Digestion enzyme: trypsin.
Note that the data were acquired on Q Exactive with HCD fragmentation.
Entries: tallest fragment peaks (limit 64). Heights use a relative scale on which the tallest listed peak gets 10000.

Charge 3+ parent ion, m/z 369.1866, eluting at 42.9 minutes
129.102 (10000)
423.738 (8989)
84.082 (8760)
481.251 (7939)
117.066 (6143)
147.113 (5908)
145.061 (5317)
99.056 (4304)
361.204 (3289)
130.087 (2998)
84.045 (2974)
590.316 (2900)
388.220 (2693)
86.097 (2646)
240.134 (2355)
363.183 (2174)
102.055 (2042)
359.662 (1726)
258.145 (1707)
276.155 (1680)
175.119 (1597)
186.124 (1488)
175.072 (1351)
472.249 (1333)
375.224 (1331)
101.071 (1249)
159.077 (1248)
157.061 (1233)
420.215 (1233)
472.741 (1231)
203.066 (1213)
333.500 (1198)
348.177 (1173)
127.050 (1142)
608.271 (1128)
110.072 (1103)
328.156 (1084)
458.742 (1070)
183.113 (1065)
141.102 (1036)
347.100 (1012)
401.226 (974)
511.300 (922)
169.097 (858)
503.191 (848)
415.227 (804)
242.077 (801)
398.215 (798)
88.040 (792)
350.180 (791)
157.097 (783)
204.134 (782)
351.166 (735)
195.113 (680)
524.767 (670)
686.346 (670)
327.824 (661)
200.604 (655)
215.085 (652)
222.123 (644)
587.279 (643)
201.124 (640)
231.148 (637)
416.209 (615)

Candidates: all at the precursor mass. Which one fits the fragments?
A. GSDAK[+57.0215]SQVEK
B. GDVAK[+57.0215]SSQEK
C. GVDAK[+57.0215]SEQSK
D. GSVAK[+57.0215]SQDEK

A - GSDAK[+57.0215]SQVEK.

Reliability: 90%
Fragment annotation: imm(E-H2O) = 84.045, imm(K-NH3) = 84.082, imm(D) = 88.040, imm(Q) = 101.071, imm(E) = 102.055, a2 = 117.066, b2-H2O = 127.050, y1-H2O = 129.102, y1-NH3 = 130.087, b2 = 145.061, y1 = 147.113, internal SD-CO = 175.072, internal SD = 203.066, b3-H2O = 242.077, y2-H2O = 258.145, y2 = 276.155, y9+++ = 350.180, precursor-H2O+++ = 363.183, y3 = 375.224, y6++ = 388.220, y7-NH3++ = 415.227, y7++ = 423.738, y8-H2O++ = 472.249, y8-NH3++ = 472.741, y8++ = 481.251, y9++ = 524.767, y5 = 590.316